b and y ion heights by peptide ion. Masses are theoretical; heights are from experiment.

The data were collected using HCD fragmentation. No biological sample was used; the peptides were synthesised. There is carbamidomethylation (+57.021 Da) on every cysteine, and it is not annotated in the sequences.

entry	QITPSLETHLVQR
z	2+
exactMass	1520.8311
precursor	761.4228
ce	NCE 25
#1 (175.119 7) y1
#2 (242.150 36) b2
#3 (303.178 9) y2
#4 (343.198 38) b3
#5 (402.246 11) y3
#6 (498.285 2) y8^2+
#7 (515.330 9) y4
#8 (541.801 3) y9^2+
#9 (590.328 90) y10^2+
#10 (640.366 2) b6
#11 (640.852 93) y11^2+
#12 (652.389 8) y5
#13 (697.394 5) y12^2+
#14 (769.409 2) b7
#15 (870.457 2) b8
#16 (882.479 18) y7
#17 (995.563 6) y8
#18 (1007.516 1) b9
#19 (1082.595 6) y9
#20 (1120.600 3) b10
#21 (1179.648 100) y10
#22 (1219.668 3) b11
#23 (1280.696 36) y11
#24 (1347.727 1) b12

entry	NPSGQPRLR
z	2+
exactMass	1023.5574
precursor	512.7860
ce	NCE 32
#1 (175.119 45) y1
#2 (212.103 23) b2
#3 (271.182 4) y4^2+
#4 (288.203 11) y2
#5 (299.135 5) b3
#6 (335.211 3) y5^2+
#7 (356.156 9) b4
#8 (363.722 6) y6^2+
#9 (407.238 24) y7^2+
#10 (455.764 100) y8^2+
#11 (484.215 11) b5
#12 (541.357 27) y4
#13 (669.415 6) y5
#14 (726.437 24) y6
#15 (737.369 10) b7
#16 (813.469 15) y7
#17 (850.453 19) b8

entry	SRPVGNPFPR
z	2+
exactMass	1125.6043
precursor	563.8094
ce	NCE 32
#1 (175.119 9) y1
#2 (244.140 31) b2
#3 (272.172 7) y2
#4 (306.167 3) b6^2+
#5 (354.693 5) b7^2+
#6 (440.262 1) b4
#7 (442.243 20) y8^2+
#8 (497.283 1) b5
#9 (516.293 11) y4
#10 (520.293 1) y9^2+
#11 (611.326 26) b6
#12 (630.336 2) y5
#13 (687.357 17) y6
#14 (708.379 1) b7
#15 (786.426 5) y7
#16 (855.447 21) b8
#17 (883.478 100) y8
#18 (952.500 4) b9

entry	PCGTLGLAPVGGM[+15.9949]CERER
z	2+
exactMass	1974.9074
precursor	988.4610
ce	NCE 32
#1 (175.119 100) y1
#2 (258.091 55) b2
#3 (304.162 31) y2
#4 (315.112 24) b3
#5 (416.160 31) b4
#6 (460.263 37) y3
#7 (699.349 44) b7
#8 (770.387 65) b8
#9 (859.919 20) y16^2+
#10 (867.439 33) b9
#11 (1206.535 26) y10

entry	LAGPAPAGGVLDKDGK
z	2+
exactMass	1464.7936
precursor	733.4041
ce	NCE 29
#1 (147.113 14) y1
#2 (185.128 7) b2
#3 (204.134 23) y2
#4 (242.150 7) b3
#5 (319.161 10) y3
#6 (339.203 4) b4
#7 (410.240 15) b5
#8 (447.256 11) y4
#9 (528.788 75) y11^2+
#10 (562.283 9) y5
#11 (564.306 6) y12^2+
#12 (612.833 25) y13^2+
#13 (641.344 64) y14^2+
#14 (675.367 9) y6
#15 (676.862 17) y15^2+
#16 (831.457 4) y8
#17 (888.479 23) y9
#18 (959.516 15) y10
#19 (1056.568 100) y11
#20 (1127.605 12) y12
#21 (1224.658 5) y13
#22 (1262.674 8) b14
#23 (1281.680 6) y14

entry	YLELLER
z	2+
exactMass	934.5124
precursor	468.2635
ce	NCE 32
#1 (175.119 13) y1
#2 (277.155 14) b2
#3 (304.162 5) y2
#4 (406.197 4) b3
#5 (417.246 13) y3
#6 (530.330 28) y4
#7 (659.372 100) y5
#8 (772.456 28) y6

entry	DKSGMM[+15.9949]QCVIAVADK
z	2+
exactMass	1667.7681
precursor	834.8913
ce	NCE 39
#1 (147.113 74) y1
#2 (244.129 47) b2
#3 (262.140 72) y2
#4 (333.177 100) y3
#5 (432.245 28) y4
#6 (503.282 46) y5
#7 (519.223 10) b5
#8 (616.366 26) y6
#9 (794.317 9) b7
#10 (1053.416 10) b9

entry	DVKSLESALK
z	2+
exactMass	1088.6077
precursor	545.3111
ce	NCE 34
#1 (147.113 30) y1
#2 (215.103 8) b2
#3 (260.197 14) y2
#4 (272.160 1) b5^2+
#5 (331.234 5) y3
#6 (343.198 3) b3
#7 (418.266 16) y4
#8 (438.263 73) y8^2+
#9 (487.798 28) y9^2+
#10 (543.314 2) b5
#11 (547.309 11) y5
#12 (660.393 19) y6
#13 (672.356 3) b6
#14 (747.425 100) y7
#15 (759.388 2) b7
#16 (830.425 6) b8
#17 (875.520 35) y8
#18 (943.509 2) b9

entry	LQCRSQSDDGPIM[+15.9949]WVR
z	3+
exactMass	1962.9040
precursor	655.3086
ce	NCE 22
#1 (175.119 11) y1
#2 (242.150 32) b2
#3 (274.187 5) y2
#4 (304.155 1) y4^2+
#5 (387.190 11) b6^2+
#6 (402.181 2) b3
#7 (409.223 41) y6^2+
#8 (430.706 9) b7^2+
#9 (437.734 26) y7^2+
#10 (460.267 13) y3
#11 (488.219 23) b8^2+
#12 (495.247 5) y8^2+
#13 (545.733 26) b9^2+
#14 (552.761 2) y9^2+
#15 (558.282 2) b4
#16 (574.243 22) b10^2+
#17 (596.277 8) y10^2+
#18 (607.302 22) y4
#19 (622.770 8) b11^2+
#20 (645.314 2) b5
#21 (679.312 9) b12^2+
#22 (720.386 6) y5
#23 (752.830 13) b13^2+
#24 (773.372 8) b6
#25 (781.873 6) y13^2+
#26 (817.439 25) y6
#27 (845.869 4) b14^2+
#28 (860.404 2) b7
#29 (861.888 100) y14^2+
#30 (874.460 19) y7
#31 (895.403 9) b15^2+
#32 (925.917 16) y15^2+
#33 (975.431 8) b8
#34 (989.487 14) y8
#35 (1090.458 11) b9
#36 (1104.514 9) y9
#37 (1147.480 21) b10
#38 (1191.546 8) y10

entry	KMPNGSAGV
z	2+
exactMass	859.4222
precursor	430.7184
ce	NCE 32
#1 (118.086 72) y1
#2 (175.108 100) y2
#3 (246.145 11) y3
#4 (260.143 15) b2
#5 (308.150 3) b6^2+
#6 (333.177 2) y4
#7 (372.179 2) b8^2+
#8 (390.198 3) y5
#9 (471.238 4) b4
#10 (528.260 8) b5
#11 (601.294 25) y7
#12 (615.292 18) b6
#13 (686.329 18) b7
#14 (743.350 32) b8